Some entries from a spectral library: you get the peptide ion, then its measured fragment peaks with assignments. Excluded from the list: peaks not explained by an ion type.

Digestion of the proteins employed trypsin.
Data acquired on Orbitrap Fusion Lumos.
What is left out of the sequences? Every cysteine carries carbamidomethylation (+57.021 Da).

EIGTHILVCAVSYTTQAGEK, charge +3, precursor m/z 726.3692
110.071 44 immonium H
129.102 88 y1-H2O
133.042 165 immonium C(cam)
136.076 243 immonium Y
147.112 100 y1
187.108 45 int(VS)
215.139 119 a2
223.108 146 int(SY-CO)
237.122 154 int(YT-CO)
251.102 58 int(SY)
258.144 87 y2-H2O
265.118 74 int(YT)
333.177 86 y3
402.200 43 int(TTQA)
404.212 245 y4
483.727 45 y9-H2O 2+
512.273 42 b9 2+
520.253 64 b5-H2O
532.273 118 y5
538.263 71 b5
633.325 327 y6
651.347 186 b6
734.368 557 y7
746.417 205 b7-H2O
764.432 179 b7
845.489 255 b8-H2O
863.497 359 b8
897.427 430 y8
966.449 60 y9-H2O
984.463 999 y9
1005.526 56 b9-H2O
1023.524 196 b9
1083.532 149 y10
1094.560 392 b10
1193.644 47 b11
Probability: 99%

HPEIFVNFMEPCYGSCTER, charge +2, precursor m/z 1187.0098
110.071 236 immonium H
120.081 19 immonium F
175.119 145 y1
199.107 53 int(PE-CO)
217.107 43 b2-H2O
227.102 277 int(PE)
235.118 612 b2
243.134 31 int(EI)
258.090 24 int(PC)
261.159 21 int(IF)
304.160 22 y2
340.186 197 int(PEI)
346.150 999 b3-H2O
361.185 35 int(FVN)
364.159 123 b3
421.156 27 int(PCY)
449.253 40 a4
477.242 98 b4
487.253 90 int(PEIF)
565.224 22 y9 2+
586.325 34 int(PEIFV)
606.304 50 b5-H2O
624.311 69 b5
652.271 31 y5
695.388 19 a6
705.370 64 b6-H2O
709.287 59 y6
723.383 36 b6
819.419 40 b7-H2O
820.404 38 b7-NH3
872.352 51 y7
1032.398 21 y8
1097.510 20 b9-H2O
1112.414 117 y9-NH3
1129.437 844 y9
1178.017 138 parent-H2O 2+
1178.502 448 parent-NH3 2+
1226.562 115 b10-H2O
1244.578 23 b10
1258.484 197 y10
1389.506 123 y11
1536.580 122 y12
1633.576 24 y13-NH3
1650.633 280 y13
1749.709 46 y14
1896.758 75 y15
Probability: 99%

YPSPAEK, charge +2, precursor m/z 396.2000
102.054 26 immonium E
129.102 104 y1-H2O
130.086 67 y1-NH3
136.075 999 immonium Y
141.102 23 int(PA-CO)
147.113 94 y1
157.097 171 int(PS-CO)
167.081 47 int(PS-H2O)
169.097 69 int(PA)
183.075 14 int(AE-H2O)
185.092 193 int(PS)
201.086 11 int(AE)
222.626 33 y4 2+
233.129 50 a2
238.118 48 int(SPA-H2O)
256.128 52 int(SPA)
258.144 90 y2-H2O
261.122 45 b2
276.155 126 y2
298.139 203 int(PAE)
347.191 82 y3
353.180 54 int(PSPA)
385.172 63 int(SPAE)
426.232 35 y4-H2O
444.244 622 y4
482.220 47 int(PSPAE)
513.263 51 y5-H2O
531.275 302 y5
610.317 30 y6-H2O
628.329 521 y6
Probability: 99%

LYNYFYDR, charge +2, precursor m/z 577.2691
120.081 26 immonium F
136.076 560 immonium Y
158.092 14 y1-NH3
175.119 207 y1
249.159 505 a2
250.118 79 int(YN-CO)
273.118 31 y2-NH3
277.154 137 b2
278.113 101 int(YN)
283.144 26 int(YF-CO)
290.146 32 y2
311.139 26 int(YF)
391.197 60 b3
425.181 42 int(NYF)
436.183 45 y3-NH3
441.177 20 int(YNY)
453.209 148 y3
583.249 34 y4-NH3
600.277 303 y4
746.311 17 y5-NH3
763.340 330 y5
860.357 155 y6-NH3
877.382 999 y6
1023.418 91 y7-NH3
1040.446 276 y7
Probability: 99%

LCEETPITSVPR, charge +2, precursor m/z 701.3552
102.054 19 immonium E
133.042 45 immonium C(cam)
175.117 42 y1
231.096 15 int(ET)
241.080 12 int(EE-H2O)
246.127 92 a2
255.143 38 y2-NH3
259.091 21 int(EE)
262.084 32 int(CE-CO)
272.171 151 y2
274.121 228 b2
290.080 113 int(CE)
312.190 19 int(TPI)
342.126 35 int(EET-H2O)
360.139 33 int(EET)
371.238 46 y3
385.230 30 y7 2+
401.112 24 int(CEE-H2O)
403.163 54 b3
419.122 95 int(CEE)
458.272 57 y4
504.209 11 a4
520.169 48 int(CEET)
532.204 27 b4
559.318 137 y5
615.242 15 b5-H2O
635.812 19 y11-H2O 2+
636.301 12 y11-NH3 2+
672.403 22 y6
769.455 999 y7
870.501 299 y8
981.534 42 y9-H2O
999.544 290 y9
1110.577 89 y10-H2O
1128.586 574 y10
1288.618 27 y11
Probability: 99%

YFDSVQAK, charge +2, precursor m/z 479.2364
101.071 23 immonium Q
120.081 231 immonium F
129.102 35 y1-H2O
130.086 19 y1-NH3
136.076 999 immonium Y
147.113 44 y1
200.103 22 int(QA)
203.066 17 int(DS)
218.150 78 y2
228.134 41 int(VQ)
263.102 24 int(FD)
283.144 449 a2
302.133 27 int(DSV)
311.138 30 b2
315.167 29 y6-H2O 2+
328.197 68 y3-H2O
329.180 86 y3-NH3
346.208 115 y3
350.134 25 int(FDS)
430.192 65 int(DSVQ)
445.276 45 y4
532.308 161 y5
629.324 13 y6-H2O
630.305 27 y6-NH3
647.335 524 y6
777.377 15 y7-NH3
794.403 271 y7
Probability: 99%